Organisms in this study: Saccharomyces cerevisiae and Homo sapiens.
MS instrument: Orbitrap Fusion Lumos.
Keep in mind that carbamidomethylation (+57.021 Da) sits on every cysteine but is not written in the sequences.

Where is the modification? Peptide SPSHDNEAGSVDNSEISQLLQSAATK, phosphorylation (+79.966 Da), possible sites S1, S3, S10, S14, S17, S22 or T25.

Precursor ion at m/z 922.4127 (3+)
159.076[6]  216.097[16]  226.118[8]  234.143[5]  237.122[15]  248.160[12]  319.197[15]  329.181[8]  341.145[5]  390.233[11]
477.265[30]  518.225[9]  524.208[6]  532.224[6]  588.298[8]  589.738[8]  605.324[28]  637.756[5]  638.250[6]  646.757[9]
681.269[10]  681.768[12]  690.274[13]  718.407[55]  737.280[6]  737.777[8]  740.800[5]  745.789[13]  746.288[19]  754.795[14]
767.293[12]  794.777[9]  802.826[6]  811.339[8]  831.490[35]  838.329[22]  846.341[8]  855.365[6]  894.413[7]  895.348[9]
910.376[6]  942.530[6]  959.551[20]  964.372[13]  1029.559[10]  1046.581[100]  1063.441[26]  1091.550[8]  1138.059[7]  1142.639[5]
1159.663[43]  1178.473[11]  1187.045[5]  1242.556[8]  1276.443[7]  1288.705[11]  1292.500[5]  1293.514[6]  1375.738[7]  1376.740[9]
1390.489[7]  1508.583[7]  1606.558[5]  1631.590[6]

The location is S10: SPSHDNEAGS(ph)VDNSEISQLLQSAATK. Placement on S10 fits b12+ at 1276.443, y13+ at 1375.738 and b13+ at 1390.489; placement on S14 does not. Placement on S10 fits b6+ at 638.250, b7+ at 767.293 and b8+ at 838.329; placement on S3 does not. y10+ at 1046.581, y11+ at 1159.663 and y12+ at 1288.705 can be matched with the modification on S10, but not with it on S17.

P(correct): 99%
Labelled peaks:
1046.581,y10+
718.407,y7+
1159.663,y11+
831.490,y8+
477.265,y5+
605.324,y6+
1063.441,b11-H3PO4+
838.329,b8+
959.551,y9+
216.097,int SQ
319.197,y3+
754.795,b15-H3PO4++
690.274,b14-H3PO4++
964.372,b10-H3PO4+
248.160,y2+
767.293,b7+
1178.473,b12-H3PO4+
1288.705,y12+
390.233,y4+
1029.559,y10-NH3+
895.348,b9+
794.777,b15-H2O++
1376.740,y13+ iso1
646.757,b13-H3PO4++
588.298,y6-NH3+
589.738,b12-H3PO4++
329.181,int ISQ
811.339,b16-H3PO4++
1375.738,y13+
1508.583,b15-H3PO4+
1276.443,b12+
1390.489,b13+
942.530,y9-NH3+
638.250,b6+
524.208,b5+
532.224,b11-H3PO4++
159.076,int SA
1293.514,b13-H3PO4+ iso1
1142.639,y11-NH3+
1292.500,b13-H3PO4+
1606.558,b15+